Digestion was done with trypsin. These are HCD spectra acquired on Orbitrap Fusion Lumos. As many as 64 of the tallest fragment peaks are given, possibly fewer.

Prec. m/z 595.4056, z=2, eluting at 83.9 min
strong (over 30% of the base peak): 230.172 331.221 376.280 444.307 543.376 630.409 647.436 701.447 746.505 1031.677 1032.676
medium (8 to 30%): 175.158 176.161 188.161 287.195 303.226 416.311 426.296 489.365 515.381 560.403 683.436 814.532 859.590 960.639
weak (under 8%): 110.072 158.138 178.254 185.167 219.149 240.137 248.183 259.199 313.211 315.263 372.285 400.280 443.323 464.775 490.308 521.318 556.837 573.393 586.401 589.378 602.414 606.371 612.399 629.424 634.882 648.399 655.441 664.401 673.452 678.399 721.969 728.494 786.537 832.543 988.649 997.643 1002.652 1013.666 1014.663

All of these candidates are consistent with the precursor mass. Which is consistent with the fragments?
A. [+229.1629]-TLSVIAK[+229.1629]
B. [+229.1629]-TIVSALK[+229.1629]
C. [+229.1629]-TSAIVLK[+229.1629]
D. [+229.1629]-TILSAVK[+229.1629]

Option B, [+229.1629]-TIVSALK[+229.1629].

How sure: confident, 99%
Peak assignments: tag ion at 230.172; a1+ at 303.226; b1+ at 331.221; y1+ at 376.280; a2+ at 416.311; b2-H2O+ at 426.296; b2+ at 444.307; y2+ at 489.365; a3+ at 515.381; b3+ at 543.376; y3+ at 560.403; prec-H2O++ at 586.401; a4+ at 602.414; b4-H2O+ at 612.399; y4-H2O+ at 629.424; b4+ at 630.409; y4+ at 647.436; a5+ at 673.452; b5-H2O+ at 683.436; b5+ at 701.447; y5-H2O+ at 728.494; y5+ at 746.505; a6+ at 786.537; b6+ at 814.532; y6+ at 859.590